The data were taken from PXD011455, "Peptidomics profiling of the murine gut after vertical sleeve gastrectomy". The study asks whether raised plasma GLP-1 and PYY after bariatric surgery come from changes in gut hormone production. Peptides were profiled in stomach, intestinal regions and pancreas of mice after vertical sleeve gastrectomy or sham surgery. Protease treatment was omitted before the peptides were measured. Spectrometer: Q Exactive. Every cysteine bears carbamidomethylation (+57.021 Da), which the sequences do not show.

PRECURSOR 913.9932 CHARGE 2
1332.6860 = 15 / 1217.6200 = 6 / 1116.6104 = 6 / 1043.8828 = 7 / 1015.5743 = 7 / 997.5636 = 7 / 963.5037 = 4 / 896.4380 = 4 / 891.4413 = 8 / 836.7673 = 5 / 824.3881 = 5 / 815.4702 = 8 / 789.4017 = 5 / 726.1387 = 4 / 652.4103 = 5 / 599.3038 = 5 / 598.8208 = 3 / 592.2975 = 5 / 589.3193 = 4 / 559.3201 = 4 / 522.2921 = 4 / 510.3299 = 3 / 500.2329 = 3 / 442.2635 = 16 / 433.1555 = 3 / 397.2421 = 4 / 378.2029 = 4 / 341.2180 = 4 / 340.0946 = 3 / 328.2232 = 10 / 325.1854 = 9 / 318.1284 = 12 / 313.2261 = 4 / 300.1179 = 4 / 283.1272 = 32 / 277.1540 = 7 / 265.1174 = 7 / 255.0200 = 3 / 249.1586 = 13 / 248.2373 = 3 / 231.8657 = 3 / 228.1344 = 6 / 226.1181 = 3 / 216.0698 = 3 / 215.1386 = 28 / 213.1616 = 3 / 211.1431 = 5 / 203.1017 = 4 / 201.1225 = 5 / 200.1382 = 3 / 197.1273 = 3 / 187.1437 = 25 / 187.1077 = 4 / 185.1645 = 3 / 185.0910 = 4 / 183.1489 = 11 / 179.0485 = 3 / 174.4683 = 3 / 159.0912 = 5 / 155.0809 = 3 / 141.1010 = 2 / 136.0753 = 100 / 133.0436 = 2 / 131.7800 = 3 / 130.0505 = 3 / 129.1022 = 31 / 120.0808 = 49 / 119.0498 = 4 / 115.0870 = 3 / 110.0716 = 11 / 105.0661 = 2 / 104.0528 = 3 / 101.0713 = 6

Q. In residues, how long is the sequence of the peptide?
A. Its length is 16 residues.

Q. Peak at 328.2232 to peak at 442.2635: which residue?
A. The gap comes to 114.0403. The residue that fits is asparagine (N), residue mass 114.0429.

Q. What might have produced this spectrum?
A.
1. TILNPIYSITTDVLYT, 99%

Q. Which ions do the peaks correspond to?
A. 283.1272 (y2 +YT), 215.1386 (b2 +TI), 328.2232 (b3 +L), 442.2635 (b4 +N), 652.4103 (b6 +PI), 815.4702 (b7 +Y), 1015.5743 (b9 +SI), 1116.6104 (b10 +T), 1332.6860 (b12 +TD), 265.1174 (y2-H2O), 378.2029 (y3-H2O), 592.2975 (y5-H2O), 197.1273 (b2-H2O), 522.2921 (b5-NH3), 997.5636 (b9-H2O), 187.1437 (a2), 183.1489 (int PI-CO), 185.0910 (int TT-H2O), 200.1382 (int LN-CO), 201.1225 (int SI), 203.1017 (int TT), 211.1431 (int PI), 228.1344 (int LN), 249.1586 (int IY-CO), 277.1540 (int IY), 300.1179 (int TTD-H2O), 318.1284 (int TTD), 325.1854 (int LNP), 341.2180 (int ILN), 136.0753 (imm. Y)